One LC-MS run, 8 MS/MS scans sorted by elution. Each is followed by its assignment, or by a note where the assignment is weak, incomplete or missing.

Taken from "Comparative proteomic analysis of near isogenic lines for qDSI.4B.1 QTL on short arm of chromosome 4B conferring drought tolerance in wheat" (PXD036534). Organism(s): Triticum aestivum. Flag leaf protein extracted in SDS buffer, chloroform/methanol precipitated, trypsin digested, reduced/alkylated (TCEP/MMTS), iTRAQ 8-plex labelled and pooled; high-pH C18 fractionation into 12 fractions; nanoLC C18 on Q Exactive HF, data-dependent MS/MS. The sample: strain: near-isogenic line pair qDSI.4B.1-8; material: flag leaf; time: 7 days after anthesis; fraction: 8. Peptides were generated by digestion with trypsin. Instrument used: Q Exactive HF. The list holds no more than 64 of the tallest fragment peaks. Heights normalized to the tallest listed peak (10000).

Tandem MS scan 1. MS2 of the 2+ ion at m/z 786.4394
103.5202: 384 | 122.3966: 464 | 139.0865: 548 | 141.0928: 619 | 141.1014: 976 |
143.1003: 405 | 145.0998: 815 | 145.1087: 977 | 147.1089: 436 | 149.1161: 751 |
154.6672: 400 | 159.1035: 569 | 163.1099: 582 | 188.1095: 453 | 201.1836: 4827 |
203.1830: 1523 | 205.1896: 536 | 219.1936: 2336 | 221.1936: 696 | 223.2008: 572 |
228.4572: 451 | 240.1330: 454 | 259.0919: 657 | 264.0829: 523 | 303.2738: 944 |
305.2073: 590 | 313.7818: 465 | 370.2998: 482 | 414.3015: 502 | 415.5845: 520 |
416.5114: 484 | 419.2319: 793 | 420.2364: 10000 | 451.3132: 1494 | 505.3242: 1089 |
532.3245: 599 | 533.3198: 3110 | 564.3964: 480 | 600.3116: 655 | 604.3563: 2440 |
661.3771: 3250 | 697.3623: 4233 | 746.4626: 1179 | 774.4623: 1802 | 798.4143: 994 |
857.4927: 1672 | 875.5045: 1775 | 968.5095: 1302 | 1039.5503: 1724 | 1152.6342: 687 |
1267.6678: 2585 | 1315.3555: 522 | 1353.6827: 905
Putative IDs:
1) [+304.2054]-DIAGLTPC[+45.9877]K[+304.2054] (99%)
Molecular formula: C54[13C]14H118N16[15N]2O19S2
Precursor error: -1.9 ppm
Fragment matches:
b1 420.2364
y1 451.3132
a2 505.3242
b2 533.3198
y2 600.3116
b3 604.3563
b4 661.3771
y3 697.3623
a5 746.4626
b5 774.4623
y4 798.4143
b6-H2O 857.4927
b6 875.5045
y6 968.5095
y7 1039.5503
y8 1152.6342

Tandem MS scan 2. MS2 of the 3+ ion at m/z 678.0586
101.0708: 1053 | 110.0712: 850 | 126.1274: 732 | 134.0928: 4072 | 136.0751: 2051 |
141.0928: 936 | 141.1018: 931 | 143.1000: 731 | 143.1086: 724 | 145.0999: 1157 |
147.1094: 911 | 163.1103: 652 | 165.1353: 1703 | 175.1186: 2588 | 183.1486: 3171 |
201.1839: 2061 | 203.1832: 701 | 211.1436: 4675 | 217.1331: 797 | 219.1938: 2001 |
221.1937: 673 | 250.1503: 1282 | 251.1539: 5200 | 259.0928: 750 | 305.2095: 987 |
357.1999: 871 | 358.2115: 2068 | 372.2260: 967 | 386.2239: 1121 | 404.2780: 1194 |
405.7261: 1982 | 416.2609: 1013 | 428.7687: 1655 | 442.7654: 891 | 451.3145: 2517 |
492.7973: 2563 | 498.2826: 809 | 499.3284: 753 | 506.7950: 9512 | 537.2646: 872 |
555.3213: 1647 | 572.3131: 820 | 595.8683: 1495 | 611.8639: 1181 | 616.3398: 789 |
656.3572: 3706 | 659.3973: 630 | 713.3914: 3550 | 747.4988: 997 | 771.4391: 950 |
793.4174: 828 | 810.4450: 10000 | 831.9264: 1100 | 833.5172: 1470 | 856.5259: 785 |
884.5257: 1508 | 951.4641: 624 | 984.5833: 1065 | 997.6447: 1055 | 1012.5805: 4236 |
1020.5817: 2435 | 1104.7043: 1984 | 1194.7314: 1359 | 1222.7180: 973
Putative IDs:
1) [+304.2054]-RFYLQPLPPAEAAVR (99%)
Molecular formula: C88[13C]7H150N25[15N]O23
Precursor error: -1.6 ppm
Fragment matches:
immonium Q 101.0708
immonium Y 136.0751
y1 175.1186
internal-PL-CO 183.1486
internal-PL 211.1436
tag ion 305.2095
y7++ 357.1999
b3++ 386.2239
y8++ 405.7261
y4 416.2609
b4++ 442.7654
b5-NH3++ 498.2826
b5++ 506.7950
internal-PPAEAA 537.2646
b6++ 555.3213
b7++ 611.8639
y6 616.3398
y7 713.3914
b3 771.4391
y8-NH3 793.4174
y8 810.4450
a4 856.5259
b4 884.5257
a5 984.5833
b5 1012.5805
y10 1020.5817
a7 1194.7314
b7 1222.7180

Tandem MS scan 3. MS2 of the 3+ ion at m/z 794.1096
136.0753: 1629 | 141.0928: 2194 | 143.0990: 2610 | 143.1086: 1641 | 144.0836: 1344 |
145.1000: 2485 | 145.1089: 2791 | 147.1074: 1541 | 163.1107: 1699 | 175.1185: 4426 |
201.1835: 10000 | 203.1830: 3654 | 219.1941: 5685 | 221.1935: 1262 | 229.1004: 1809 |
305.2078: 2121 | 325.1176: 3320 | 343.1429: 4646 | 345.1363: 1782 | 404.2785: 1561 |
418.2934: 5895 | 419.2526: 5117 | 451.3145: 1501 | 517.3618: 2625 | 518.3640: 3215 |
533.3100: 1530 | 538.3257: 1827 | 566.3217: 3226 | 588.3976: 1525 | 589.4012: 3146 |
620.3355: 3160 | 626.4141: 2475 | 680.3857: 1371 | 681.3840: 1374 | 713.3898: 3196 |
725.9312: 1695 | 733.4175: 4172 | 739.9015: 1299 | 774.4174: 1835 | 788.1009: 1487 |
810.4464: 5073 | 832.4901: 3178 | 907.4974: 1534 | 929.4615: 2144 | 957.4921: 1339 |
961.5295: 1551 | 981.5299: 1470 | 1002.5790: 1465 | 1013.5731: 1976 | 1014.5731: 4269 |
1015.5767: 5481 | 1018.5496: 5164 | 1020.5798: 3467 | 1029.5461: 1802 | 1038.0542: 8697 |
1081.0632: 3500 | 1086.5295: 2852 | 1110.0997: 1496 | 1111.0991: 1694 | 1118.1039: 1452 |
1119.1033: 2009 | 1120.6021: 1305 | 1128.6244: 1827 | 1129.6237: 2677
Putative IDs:
1) [+304.2054]-NFFSEK[+304.2054]GEVLSATVSR isolated at M+1 (99%)
Molecular formula: C92[13C]14H171N27[15N]2O32
Fragment matches:
y1 175.1185
b1 419.2526
a2 538.3257
b2 566.3217
y6 620.3355
b6++ 681.3840
b3 713.3898
y11++ 725.9312
y7 733.4175
b8++ 774.4174
precursor-NH3+++ 788.1009
y8 832.4901
y14++ 907.4974
b5 929.4615
y9 961.5295
y10 1018.5496

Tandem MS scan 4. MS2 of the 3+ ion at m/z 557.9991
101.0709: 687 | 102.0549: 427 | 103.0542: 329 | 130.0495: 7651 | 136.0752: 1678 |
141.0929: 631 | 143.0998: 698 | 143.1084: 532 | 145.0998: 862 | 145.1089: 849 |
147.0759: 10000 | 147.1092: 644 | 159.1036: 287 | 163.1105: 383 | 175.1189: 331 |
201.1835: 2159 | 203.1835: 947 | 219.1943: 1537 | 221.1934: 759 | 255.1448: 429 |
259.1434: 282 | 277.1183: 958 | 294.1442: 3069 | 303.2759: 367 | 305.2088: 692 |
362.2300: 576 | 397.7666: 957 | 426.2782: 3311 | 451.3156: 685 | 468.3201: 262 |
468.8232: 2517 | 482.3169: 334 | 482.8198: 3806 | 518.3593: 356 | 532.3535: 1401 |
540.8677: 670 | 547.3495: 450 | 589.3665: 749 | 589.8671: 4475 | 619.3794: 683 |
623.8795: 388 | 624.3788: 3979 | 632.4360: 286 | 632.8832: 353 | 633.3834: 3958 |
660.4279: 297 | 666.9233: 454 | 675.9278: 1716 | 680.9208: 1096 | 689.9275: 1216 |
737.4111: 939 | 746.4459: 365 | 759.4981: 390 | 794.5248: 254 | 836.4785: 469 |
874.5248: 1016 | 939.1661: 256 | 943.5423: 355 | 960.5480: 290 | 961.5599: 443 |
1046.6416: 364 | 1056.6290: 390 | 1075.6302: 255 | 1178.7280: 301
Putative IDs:
1) [+304.2054]-GK[+304.2054]GIVDSLFQ (99%)
Molecular formula: C62[13C]14H126N18[15N]2O21
Precursor error: -3.7 ppm
Fragment matches:
immonium Q 101.0709
y1-NH3 130.0495
y1 147.0759
y2-NH3 277.1183
y2 294.1442
tag ion 305.2088
b1 362.2300
b2++ 397.7666
b3++ 426.2782
b4++ 482.8198
b5++ 532.3535
b6++ 589.8671
b7-H2O++ 624.3788
b7++ 633.3834
b8-H2O++ 680.9208
b8++ 689.9275
b2 794.5248
b6 1178.7280

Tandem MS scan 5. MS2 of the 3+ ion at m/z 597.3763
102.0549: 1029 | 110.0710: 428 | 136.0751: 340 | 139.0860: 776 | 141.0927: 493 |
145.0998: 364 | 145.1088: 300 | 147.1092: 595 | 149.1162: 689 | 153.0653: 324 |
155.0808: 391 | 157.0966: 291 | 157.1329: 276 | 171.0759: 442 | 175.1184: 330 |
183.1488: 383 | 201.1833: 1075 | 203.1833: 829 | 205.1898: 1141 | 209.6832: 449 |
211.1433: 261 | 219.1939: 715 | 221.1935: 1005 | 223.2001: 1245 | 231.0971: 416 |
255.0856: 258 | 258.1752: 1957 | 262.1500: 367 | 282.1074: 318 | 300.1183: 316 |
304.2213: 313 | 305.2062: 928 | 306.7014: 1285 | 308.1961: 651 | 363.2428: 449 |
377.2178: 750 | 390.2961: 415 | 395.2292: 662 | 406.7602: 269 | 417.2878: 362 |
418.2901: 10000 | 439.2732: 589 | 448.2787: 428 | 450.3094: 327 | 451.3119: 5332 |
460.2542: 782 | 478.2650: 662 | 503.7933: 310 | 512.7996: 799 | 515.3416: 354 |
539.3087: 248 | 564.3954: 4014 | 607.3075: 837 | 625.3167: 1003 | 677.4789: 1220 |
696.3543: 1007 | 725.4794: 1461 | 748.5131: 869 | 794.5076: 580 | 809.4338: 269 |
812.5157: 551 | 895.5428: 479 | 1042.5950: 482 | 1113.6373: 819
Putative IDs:
1) [+304.2054]-LPPLSTEALLK[+304.2054] (99%)
Molecular formula: C69[13C]14H144N18[15N]2O22
Precursor error: -5.8 ppm
Fragment matches:
immonium E 102.0549
internal-PL-CO 183.1488
internal-PL 211.1433
tag ion 305.2062
a1 390.2961
b1 418.2901
y1 451.3119
b2 515.3416
y2 564.3954
y3 677.4789
b4 725.4794
y4 748.5131
b5-H2O 794.5076
b5 812.5157
b6-H2O 895.5428
b7 1042.5950
b8 1113.6373

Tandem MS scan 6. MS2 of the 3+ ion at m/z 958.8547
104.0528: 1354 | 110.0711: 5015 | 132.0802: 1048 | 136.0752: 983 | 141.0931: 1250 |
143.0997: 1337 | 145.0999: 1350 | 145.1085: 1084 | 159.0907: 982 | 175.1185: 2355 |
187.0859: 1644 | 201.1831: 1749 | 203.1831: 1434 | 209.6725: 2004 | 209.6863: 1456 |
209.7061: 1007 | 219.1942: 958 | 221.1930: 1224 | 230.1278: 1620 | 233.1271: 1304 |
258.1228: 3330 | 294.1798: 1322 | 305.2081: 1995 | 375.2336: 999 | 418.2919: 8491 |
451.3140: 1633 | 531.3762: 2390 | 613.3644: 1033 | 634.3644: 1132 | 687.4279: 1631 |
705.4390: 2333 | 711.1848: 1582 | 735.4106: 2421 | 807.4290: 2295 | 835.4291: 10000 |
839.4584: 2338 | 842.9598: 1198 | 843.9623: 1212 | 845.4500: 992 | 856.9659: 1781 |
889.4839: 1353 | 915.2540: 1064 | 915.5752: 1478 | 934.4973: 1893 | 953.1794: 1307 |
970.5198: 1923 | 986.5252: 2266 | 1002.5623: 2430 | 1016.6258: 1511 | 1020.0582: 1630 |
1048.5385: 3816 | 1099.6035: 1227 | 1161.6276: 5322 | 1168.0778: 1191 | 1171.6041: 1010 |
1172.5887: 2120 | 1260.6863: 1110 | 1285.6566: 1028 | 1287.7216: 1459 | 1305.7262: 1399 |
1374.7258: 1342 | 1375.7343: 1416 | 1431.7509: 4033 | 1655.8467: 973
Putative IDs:
1) [+304.2054]-IISSPLTMASHGNVLNVPAYETVR isolated at M+1 (50%)
2) [+304.2054]-IISSPLTMASHGNVINVPAYETVR isolated at M+1 (50%)
Fragment matches for the leading candidate:
immonium M 104.0528
immonium H 110.0711
immonium Y 136.0752
y1 175.1185
tag ion 305.2081
y3 375.2336
b1 418.2919
b2 531.3762
b4-H2O 687.4279
b4 705.4390
b13++ 807.4290
y7 835.4291
b14++ 856.9659
b6 915.5752
y8 934.4973
b16++ 970.5198
b7 1016.6258
b17++ 1020.0582
y9 1048.5385
y10 1161.6276
y11 1260.6863
b10-H2O 1287.7216
b10 1305.7262
y12 1374.7258
y12 iso1 1375.7343
y13 1431.7509
y15 1655.8467

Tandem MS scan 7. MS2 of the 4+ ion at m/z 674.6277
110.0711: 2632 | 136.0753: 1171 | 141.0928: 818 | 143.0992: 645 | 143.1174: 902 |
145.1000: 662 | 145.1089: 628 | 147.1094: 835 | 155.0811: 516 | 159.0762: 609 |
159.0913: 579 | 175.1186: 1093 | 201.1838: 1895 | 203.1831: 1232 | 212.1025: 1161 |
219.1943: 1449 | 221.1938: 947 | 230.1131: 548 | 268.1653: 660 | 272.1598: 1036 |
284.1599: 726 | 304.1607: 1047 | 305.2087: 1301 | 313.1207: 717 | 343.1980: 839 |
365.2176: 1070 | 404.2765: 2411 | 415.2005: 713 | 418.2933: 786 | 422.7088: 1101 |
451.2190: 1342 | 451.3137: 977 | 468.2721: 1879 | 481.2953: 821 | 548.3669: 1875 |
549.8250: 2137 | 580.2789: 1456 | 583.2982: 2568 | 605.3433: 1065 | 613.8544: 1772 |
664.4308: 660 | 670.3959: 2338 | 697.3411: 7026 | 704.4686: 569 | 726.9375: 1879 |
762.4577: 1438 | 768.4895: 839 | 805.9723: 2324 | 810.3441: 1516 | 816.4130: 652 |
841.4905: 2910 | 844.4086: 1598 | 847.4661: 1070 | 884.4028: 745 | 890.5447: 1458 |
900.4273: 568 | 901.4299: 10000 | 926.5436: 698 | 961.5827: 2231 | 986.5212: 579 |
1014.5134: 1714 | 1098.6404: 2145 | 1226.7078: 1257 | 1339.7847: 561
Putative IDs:
1) [+304.2054]-YN[+0.9840]NFGIASALIQHAWRPK[+304.2054] (95%)
2) [+304.2054]-YNN[+0.9840]FGIASALIQHAWRPK[+304.2054] (5%)
Molecular formula: C111[13C]14H191N33[15N]2O31
Precursor error: -1.4 ppm
Organism: Triticum aestivum
Fragment matches for the leading candidate:
immonium H 110.0711
immonium Y 136.0753
internal-AS 159.0762
immonium W 159.0913
internal-ASA-H2O 212.1025
internal-ASA 230.1131
internal-IAS 272.1598
tag ion 305.2087
internal-IASA 343.1980
y1 451.3137
b1 468.2721
y5++ 481.2953
y2 548.3669
y6++ 549.8250
b2 583.2982
y7-NH3++ 605.3433
y7++ 613.8544
y8++ 670.3959
b3 697.3411
y3 704.4686
y9++ 726.9375
y10++ 762.4577
y11++ 805.9723
a4 816.4130
y12++ 841.4905
b4 844.4086
b5-NH3 884.4028
y4 890.5447
b5 901.4299
y14++ 926.5436
y5 961.5827
a6 986.5212
b6 1014.5134
y6 1098.6404
y7 1226.7078
y8 1339.7847

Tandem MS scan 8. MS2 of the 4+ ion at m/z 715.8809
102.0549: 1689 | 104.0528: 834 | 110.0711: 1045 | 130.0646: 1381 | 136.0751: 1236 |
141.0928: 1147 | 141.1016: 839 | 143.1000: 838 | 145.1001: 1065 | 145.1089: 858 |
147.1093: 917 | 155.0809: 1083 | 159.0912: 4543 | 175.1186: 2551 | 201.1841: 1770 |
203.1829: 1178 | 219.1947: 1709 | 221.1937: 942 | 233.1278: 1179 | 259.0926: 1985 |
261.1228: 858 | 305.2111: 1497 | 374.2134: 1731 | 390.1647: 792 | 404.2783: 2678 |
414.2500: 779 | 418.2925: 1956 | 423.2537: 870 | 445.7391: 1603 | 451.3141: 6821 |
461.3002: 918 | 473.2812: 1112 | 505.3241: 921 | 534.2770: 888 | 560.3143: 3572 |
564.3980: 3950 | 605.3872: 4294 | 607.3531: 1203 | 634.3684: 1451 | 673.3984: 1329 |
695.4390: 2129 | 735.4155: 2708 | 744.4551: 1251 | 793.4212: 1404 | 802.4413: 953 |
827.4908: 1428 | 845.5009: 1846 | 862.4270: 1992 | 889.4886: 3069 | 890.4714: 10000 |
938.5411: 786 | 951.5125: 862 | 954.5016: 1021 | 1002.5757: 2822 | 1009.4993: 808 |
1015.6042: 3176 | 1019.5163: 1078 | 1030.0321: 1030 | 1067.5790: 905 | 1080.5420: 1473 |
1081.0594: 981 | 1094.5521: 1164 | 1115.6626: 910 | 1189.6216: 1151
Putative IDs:
1) [+304.2054]-LSETPGLINSSPYEEGWMIK[+304.2054] isolated at M+1 (98%)
Molecular formula: C115[13C]14H203N29[15N]2O39S
Organism: Triticum aestivum
Fragment matches:
immonium E 102.0549
immonium M 104.0528
immonium Y 136.0751
immonium W 159.0912
tag ion 305.2111
internal-PYE 390.1647
b1 418.2925
y1 451.3141
b2 505.3241
y2 564.3980
b3 634.3684
y3 695.4390
b4 735.4155
b6 889.4886
y5 938.5411
b7 1002.5757
y6 1067.5790
b8 1115.6626